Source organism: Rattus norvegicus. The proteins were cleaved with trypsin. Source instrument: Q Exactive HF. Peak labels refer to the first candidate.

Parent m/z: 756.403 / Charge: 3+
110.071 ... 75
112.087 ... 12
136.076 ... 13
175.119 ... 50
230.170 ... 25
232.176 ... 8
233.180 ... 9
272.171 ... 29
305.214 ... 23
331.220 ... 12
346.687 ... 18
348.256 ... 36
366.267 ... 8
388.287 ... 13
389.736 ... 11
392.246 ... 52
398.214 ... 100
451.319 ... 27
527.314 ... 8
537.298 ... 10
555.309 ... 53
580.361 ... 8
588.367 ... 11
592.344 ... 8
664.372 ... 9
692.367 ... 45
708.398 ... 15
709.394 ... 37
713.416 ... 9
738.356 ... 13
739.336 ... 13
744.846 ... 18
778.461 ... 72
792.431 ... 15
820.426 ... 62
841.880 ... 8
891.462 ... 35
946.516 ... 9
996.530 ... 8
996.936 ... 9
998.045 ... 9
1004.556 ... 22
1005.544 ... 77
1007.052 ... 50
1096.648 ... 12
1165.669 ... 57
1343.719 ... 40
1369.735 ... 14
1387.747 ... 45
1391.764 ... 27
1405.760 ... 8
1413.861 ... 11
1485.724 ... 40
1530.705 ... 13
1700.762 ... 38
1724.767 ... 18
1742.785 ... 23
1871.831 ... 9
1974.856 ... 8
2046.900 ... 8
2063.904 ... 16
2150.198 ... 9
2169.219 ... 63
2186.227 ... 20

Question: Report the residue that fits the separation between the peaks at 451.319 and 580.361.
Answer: The spacing of 129.042 matches glutamate (E), whose residue mass is 129.043.

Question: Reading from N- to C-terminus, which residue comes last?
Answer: It is lysine (K).

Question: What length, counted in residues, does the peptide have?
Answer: A total of 11 residues.

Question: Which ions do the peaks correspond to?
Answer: y4 778.461 | b5-98 1165.669 | y1 451.319 | b7-98 1391.764 | intact tag 305.214 | y6 1004.556 | b4 1096.648 | y4^2 389.736 | y2 580.361

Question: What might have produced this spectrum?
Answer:
- (tmtpro)-K(tmtpro)ETES(ph)PEPTEK(tmtpro) | confident